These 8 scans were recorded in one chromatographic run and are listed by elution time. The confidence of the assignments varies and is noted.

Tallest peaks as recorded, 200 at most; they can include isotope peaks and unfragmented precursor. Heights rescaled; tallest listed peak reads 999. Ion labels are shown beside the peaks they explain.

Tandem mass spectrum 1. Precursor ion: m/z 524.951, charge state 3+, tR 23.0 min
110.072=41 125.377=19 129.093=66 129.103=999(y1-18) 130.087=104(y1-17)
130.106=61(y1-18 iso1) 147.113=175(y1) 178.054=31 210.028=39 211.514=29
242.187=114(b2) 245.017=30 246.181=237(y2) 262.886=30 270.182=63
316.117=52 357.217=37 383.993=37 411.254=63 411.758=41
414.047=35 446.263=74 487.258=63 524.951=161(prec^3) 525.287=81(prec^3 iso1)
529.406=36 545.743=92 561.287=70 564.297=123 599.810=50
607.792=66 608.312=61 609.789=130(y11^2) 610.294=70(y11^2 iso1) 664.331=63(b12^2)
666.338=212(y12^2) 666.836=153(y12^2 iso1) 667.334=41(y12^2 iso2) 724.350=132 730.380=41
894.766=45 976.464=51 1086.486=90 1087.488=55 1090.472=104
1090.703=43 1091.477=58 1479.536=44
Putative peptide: KLIADNC(cam)ASKEPVK
How sure: 0.90
Monoisotopic mass: 1571.8341 Da
Measured neutral mass: 1571.831 Da

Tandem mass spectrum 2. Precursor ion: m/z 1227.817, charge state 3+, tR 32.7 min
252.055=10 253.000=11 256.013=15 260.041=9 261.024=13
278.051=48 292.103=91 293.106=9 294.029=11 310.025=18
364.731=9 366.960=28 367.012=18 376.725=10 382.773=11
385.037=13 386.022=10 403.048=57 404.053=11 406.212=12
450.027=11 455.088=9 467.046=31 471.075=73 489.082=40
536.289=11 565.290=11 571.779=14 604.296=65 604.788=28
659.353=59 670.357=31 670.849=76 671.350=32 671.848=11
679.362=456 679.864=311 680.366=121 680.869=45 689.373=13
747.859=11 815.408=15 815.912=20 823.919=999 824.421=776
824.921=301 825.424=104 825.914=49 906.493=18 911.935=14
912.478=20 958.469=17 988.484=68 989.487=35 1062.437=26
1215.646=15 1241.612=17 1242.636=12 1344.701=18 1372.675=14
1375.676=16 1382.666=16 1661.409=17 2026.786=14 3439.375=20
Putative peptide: unidentified
Measured neutral mass: 3680.429 Da

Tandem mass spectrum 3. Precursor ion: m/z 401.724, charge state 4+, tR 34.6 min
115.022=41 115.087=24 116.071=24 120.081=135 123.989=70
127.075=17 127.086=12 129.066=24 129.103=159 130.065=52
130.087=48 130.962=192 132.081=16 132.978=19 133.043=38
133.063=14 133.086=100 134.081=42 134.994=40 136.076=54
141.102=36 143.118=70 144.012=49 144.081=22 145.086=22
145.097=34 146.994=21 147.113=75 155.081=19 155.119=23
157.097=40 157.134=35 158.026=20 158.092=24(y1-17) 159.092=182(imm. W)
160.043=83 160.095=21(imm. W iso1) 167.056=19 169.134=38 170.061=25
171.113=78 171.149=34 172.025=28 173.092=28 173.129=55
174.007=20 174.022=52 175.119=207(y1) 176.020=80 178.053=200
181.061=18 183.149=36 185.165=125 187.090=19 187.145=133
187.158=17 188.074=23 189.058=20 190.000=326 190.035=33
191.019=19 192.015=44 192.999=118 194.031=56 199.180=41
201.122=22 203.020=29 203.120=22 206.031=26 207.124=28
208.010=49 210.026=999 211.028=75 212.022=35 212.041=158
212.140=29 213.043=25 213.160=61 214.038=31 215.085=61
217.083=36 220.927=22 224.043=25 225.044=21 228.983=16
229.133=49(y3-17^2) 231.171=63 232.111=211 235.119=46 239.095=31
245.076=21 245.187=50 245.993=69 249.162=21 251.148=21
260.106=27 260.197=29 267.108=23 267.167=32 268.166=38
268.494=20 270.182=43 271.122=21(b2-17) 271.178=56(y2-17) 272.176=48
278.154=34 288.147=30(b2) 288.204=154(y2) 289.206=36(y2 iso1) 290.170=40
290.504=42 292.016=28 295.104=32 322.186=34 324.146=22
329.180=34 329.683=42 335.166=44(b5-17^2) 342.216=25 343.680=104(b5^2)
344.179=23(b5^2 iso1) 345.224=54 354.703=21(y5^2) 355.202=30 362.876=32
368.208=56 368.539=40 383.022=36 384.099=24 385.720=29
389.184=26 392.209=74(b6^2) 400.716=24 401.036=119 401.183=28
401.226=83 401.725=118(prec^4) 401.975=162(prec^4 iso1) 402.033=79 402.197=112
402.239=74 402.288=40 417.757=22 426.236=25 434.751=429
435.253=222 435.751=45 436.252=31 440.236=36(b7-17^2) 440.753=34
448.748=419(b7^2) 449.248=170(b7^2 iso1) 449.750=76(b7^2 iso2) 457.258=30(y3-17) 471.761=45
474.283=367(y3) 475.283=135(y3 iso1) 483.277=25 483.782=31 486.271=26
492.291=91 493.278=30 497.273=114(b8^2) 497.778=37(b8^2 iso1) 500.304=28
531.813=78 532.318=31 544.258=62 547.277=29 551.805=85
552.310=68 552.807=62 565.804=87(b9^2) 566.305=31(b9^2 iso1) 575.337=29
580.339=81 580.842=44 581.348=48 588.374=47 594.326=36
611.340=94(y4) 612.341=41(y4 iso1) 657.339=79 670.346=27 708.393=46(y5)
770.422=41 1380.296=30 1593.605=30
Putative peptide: MRQNRPIPHWIR
How sure: 0.99
Monoisotopic mass: 1602.8678 Da
Measured neutral mass: 1602.867 Da

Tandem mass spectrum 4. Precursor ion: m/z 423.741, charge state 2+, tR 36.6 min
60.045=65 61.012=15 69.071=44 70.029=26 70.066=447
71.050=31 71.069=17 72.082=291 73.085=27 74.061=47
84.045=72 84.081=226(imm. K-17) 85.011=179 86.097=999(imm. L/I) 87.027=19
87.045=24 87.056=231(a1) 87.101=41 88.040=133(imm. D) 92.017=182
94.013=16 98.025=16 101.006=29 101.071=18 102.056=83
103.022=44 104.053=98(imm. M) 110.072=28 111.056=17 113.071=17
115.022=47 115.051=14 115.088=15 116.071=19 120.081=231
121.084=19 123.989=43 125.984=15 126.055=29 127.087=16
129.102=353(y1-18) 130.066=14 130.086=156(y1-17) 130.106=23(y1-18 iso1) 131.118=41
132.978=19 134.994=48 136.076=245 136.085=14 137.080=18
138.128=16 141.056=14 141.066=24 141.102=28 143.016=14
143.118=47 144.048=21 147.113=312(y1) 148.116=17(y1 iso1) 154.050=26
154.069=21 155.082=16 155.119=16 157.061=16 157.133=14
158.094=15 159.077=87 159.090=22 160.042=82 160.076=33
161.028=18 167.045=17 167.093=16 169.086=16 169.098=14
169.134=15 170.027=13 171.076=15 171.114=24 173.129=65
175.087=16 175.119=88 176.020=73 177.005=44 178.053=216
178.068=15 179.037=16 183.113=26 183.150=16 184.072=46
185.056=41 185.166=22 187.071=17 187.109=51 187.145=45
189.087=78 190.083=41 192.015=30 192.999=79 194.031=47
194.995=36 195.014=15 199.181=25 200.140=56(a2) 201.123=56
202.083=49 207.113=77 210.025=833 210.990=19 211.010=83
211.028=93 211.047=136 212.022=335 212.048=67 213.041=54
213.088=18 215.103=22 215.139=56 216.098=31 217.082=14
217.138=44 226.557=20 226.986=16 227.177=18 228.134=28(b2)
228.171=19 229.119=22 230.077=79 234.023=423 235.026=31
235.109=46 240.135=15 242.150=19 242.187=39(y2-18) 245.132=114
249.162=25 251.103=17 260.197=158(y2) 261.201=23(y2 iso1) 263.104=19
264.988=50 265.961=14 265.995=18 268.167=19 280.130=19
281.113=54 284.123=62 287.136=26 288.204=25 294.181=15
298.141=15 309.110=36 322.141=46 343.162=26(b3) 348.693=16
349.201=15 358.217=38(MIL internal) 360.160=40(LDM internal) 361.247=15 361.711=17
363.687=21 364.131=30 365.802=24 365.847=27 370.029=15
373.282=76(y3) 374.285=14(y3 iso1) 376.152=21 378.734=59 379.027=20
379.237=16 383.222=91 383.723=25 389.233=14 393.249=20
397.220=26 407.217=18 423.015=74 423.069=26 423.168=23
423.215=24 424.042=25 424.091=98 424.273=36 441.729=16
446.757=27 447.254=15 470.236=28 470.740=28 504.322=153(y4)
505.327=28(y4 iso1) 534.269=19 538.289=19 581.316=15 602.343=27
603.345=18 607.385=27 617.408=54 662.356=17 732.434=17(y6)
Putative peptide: NLDMILK
How sure: 0.95
Monoisotopic mass: 845.4681 Da
Measured neutral mass: 845.467 Da

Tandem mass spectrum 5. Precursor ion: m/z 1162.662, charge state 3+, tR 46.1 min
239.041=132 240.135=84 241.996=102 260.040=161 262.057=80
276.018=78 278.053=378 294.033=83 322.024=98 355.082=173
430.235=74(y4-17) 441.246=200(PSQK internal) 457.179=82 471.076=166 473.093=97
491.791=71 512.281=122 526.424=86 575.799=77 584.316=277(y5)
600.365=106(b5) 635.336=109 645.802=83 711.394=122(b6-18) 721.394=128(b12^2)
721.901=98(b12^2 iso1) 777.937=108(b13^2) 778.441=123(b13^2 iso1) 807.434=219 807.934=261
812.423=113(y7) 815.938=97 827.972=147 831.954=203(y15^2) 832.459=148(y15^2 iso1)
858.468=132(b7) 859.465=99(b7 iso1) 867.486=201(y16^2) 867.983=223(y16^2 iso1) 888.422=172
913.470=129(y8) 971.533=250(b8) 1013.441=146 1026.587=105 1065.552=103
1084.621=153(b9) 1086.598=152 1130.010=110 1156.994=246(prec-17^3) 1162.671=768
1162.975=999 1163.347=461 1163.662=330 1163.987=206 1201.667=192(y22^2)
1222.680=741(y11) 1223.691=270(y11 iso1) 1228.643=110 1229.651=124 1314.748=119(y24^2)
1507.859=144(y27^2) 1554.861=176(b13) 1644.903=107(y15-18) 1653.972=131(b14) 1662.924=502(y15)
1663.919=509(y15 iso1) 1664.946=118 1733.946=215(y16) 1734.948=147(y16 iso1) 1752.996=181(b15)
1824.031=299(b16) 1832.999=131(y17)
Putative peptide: TKLEKEELLQTQLVVAPSQKPVITIDHQATK
How sure: 0.90
Monoisotopic mass: 3484.9505 Da
Measured neutral mass: 3484.964 Da

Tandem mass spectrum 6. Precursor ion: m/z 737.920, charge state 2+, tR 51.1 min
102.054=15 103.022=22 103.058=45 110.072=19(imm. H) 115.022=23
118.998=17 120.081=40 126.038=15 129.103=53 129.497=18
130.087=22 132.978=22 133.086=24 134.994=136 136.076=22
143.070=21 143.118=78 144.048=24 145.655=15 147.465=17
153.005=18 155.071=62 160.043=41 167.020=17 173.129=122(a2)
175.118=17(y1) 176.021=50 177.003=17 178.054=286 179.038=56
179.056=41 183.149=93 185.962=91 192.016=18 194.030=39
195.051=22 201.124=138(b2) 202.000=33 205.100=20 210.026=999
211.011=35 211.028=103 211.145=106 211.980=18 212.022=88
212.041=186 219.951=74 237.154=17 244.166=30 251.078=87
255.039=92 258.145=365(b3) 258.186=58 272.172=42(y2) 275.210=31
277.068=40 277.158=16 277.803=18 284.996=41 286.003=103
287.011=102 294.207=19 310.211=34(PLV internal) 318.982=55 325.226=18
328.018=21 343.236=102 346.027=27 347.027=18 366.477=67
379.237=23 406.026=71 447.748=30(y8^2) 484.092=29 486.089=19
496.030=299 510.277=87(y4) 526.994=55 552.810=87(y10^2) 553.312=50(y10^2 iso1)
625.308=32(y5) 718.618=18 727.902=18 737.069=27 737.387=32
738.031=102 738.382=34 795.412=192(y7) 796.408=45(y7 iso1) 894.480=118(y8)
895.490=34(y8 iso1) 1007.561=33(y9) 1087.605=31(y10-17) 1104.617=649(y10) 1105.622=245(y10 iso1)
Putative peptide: SLGIPLVGLDTHPR
How sure: 0.99
Monoisotopic mass: 1473.8304 Da
Measured neutral mass: 1473.825 Da

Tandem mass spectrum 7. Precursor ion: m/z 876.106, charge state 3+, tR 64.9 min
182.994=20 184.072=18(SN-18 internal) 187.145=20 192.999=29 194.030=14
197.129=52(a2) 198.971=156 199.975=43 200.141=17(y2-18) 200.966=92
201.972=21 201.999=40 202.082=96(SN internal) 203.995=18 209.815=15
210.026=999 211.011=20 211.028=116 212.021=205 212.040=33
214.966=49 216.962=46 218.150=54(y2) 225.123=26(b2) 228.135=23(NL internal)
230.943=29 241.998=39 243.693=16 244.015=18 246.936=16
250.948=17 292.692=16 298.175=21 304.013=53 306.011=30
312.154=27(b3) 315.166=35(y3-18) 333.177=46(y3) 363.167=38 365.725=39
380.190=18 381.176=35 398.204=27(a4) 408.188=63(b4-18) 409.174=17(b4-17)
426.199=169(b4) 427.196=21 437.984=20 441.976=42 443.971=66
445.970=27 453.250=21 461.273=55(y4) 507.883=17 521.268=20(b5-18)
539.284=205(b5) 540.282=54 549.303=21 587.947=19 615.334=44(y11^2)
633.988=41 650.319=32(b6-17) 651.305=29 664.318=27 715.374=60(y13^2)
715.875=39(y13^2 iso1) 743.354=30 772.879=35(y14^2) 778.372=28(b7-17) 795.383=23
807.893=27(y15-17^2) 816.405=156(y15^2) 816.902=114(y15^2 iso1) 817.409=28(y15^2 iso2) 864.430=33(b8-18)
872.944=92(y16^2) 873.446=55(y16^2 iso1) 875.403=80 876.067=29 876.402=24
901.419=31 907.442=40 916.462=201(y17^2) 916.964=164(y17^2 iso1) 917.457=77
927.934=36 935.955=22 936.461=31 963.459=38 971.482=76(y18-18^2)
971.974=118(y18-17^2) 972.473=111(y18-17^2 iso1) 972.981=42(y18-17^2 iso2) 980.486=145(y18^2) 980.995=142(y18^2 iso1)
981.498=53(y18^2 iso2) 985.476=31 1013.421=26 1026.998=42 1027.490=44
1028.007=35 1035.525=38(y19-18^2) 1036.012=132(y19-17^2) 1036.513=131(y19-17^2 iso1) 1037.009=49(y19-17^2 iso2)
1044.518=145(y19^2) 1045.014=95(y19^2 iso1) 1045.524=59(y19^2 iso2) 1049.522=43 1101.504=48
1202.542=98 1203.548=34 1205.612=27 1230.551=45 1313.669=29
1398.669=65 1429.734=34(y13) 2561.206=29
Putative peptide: (pyro)-QISNLQQSISDAEQRGENALKDAK
How sure: 0.99
Monoisotopic mass: 2625.2994 Da
Measured neutral mass: 2625.296 Da

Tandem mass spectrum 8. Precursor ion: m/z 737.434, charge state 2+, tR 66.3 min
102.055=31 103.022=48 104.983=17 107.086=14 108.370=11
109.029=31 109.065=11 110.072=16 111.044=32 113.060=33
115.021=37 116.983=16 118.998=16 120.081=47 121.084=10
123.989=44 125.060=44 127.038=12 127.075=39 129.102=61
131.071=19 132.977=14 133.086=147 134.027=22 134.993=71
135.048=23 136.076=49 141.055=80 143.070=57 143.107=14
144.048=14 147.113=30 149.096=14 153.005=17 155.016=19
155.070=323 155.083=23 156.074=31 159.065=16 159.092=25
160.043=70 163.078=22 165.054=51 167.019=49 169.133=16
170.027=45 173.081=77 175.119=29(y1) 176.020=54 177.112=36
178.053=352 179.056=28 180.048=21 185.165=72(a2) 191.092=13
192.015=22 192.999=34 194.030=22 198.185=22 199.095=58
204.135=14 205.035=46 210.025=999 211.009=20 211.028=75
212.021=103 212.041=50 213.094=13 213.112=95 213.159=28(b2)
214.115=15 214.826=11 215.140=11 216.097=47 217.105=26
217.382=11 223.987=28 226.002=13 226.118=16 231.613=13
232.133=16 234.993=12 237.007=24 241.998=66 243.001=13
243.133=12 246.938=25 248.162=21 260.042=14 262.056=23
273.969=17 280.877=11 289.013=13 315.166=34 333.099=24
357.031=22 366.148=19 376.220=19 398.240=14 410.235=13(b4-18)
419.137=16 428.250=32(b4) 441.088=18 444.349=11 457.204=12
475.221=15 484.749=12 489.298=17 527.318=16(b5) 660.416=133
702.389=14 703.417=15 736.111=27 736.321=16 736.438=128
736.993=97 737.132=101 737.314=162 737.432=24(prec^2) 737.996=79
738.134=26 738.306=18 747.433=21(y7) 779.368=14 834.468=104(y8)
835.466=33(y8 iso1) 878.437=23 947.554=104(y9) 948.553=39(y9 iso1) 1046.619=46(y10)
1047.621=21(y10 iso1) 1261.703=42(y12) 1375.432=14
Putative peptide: LVSQVISSLTASLR
How sure: 0.90
Monoisotopic mass: 1472.8562 Da
Measured neutral mass: 1472.853 Da

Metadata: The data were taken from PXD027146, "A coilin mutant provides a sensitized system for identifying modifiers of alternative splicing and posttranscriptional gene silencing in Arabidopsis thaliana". Sample: Arabidopsis thaliana. Conditions of this sample: strain: Col-0; material: seedlings; time: 2 weeks old. Proteins were digested with trypsin. Instrument used: Q Exactive. Fragmentation used: HCD.